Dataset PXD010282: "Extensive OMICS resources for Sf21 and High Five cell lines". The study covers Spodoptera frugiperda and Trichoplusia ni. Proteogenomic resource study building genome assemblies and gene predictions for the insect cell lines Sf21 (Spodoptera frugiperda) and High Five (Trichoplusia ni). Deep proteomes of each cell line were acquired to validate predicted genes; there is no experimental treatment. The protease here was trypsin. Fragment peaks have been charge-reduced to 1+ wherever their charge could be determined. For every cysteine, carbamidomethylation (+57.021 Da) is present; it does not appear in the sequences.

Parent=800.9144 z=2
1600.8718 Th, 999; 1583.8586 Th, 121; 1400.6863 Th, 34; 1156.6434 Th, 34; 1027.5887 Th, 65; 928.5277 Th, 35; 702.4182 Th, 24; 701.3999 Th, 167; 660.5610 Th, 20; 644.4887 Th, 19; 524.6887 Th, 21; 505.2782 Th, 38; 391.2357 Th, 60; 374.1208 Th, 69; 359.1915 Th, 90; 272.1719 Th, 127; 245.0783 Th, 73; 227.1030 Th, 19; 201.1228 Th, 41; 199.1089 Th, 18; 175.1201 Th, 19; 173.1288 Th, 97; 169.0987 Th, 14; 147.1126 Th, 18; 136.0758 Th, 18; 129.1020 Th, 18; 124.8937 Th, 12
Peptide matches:
1. SIDEEVNLPVNPFK - 99%
Elemental formula: C72H113N17O24; Mass error: -0.1 ppm; Matched intensity: 30%; Bond coverage: 8 of 13; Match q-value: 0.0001; Stretches of unproven order: S1-I2, D3-E4, N7-L8, P9-V10, P12-F13
Peak labels:
147.1126	y1
391.2357	y3
505.2782	y4
701.3999	y6
928.5277	y8
1027.5887	y9
1156.6434	y10
1400.6863	y12
201.1228	b2
129.1020	y1-H2O
173.1288	a2
374.1208	int. DEE